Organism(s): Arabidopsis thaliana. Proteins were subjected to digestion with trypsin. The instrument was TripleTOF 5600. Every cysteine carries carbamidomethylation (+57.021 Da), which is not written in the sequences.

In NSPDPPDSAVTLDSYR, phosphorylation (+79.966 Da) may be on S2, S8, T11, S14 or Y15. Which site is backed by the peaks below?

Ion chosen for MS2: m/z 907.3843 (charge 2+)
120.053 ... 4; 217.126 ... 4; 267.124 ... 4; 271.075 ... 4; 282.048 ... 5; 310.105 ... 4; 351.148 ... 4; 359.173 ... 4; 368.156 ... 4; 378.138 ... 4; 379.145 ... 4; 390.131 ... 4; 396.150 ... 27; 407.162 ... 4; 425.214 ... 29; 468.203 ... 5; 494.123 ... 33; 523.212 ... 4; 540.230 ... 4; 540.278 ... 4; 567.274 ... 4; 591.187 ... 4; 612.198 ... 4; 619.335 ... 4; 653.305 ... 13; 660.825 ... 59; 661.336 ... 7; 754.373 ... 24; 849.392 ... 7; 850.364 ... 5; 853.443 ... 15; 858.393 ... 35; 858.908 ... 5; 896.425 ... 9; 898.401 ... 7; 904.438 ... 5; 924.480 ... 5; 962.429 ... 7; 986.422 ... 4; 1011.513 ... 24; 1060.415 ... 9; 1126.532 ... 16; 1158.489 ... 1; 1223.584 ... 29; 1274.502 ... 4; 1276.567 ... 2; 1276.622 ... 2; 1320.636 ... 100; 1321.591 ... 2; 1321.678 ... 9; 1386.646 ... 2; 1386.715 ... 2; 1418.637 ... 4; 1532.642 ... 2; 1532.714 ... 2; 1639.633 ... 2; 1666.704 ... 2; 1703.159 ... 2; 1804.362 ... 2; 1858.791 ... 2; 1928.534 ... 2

Site: S2. Peptide: NS(+79.97)PDPPDSAVTLDSYR. What is seen for b4+ at 494.123, y12++ at 660.825 and y12+ at 1320.636 fits S2 and does not fit S8. The ions b4+ at 494.123, y12++ at 660.825 and y12+ at 1320.636 fit S2 and not T11. The observation of b4+ at 494.123, y12++ at 660.825 and y12+ at 1320.636 is consistent with S2 and inconsistent with S14.

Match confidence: 99%
Labelled peaks: 425.214 y3+, 754.373 y6+, 853.443 y7+, 924.480 y8+, 1011.513 y9+, 1126.532 y10+, 1223.584 y11+, 1320.636 y12+, 660.825 y12++, 1532.714 y14+, 850.364 y15++, 282.048 b2+, 494.123 b4+, 591.187 b5+, 1060.415 b10+, 1639.633 b15+, 523.212 y4-NH3+, 1418.637 y13-NH3+, 396.150 b4-H3PO4+, 962.429 b10-H3PO4+, 858.393 parent-H3PO4++, 567.274 int. PPDSAV